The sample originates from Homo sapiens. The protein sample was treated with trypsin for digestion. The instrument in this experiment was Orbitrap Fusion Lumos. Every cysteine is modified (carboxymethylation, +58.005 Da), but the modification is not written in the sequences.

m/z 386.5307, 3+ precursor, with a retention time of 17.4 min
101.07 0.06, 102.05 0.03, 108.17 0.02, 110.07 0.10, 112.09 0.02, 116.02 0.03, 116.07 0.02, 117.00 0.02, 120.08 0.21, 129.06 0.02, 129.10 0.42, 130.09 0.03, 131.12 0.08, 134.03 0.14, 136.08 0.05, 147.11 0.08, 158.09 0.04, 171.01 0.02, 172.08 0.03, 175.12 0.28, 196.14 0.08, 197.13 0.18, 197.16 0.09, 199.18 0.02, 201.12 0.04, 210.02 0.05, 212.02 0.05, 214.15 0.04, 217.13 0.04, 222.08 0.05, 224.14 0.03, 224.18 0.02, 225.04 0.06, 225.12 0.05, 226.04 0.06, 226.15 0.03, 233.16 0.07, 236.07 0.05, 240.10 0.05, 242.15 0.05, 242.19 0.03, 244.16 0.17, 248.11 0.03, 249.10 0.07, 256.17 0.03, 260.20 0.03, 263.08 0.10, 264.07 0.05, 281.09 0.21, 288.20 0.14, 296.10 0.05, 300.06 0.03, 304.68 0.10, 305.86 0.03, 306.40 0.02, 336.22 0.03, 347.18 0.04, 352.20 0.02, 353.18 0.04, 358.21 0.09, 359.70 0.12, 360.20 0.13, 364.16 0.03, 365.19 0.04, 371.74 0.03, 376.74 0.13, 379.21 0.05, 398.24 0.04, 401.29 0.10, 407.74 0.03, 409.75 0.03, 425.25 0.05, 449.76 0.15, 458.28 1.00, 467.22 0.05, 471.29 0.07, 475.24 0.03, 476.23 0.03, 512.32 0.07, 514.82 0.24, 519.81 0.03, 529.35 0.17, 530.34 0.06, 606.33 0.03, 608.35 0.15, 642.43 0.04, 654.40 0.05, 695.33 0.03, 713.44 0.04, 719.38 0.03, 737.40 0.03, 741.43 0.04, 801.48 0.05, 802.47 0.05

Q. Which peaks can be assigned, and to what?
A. 147.11 is y1 +K | 244.16 is y2 +P | 358.21 is y3 +N | 471.29 is y4 +I | 608.35 is y5 +H | 304.68 is y5++ | 425.25 is y7++ +LQ | 129.10 is y1-H2O | 130.09 is y1-NH3 | 226.15 is y2-H2O | 719.38 is y6-NH3 | 360.20 is y6-NH3++ | 134.03 is a1 | 281.09 is a2 | 365.19 is HIN internal | 379.21 is LQH internal | 101.07 is imm Q | 110.07 is imm H | 120.08 is imm F

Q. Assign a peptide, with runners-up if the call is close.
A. CFLQHINPK
Confidence in the match: 99%

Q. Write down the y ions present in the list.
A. y1, y2, y3, y4, y5 and y7.

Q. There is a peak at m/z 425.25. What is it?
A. The peak at m/z 425.25 is assigned to y7++, which represents the last 7 residues (LQHINPK), charge 2+.

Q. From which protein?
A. Protein SPATA31F1 (SPATA31F1, Q6ZU69), residues 1217 to 1225.

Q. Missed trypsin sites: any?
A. No missed sites.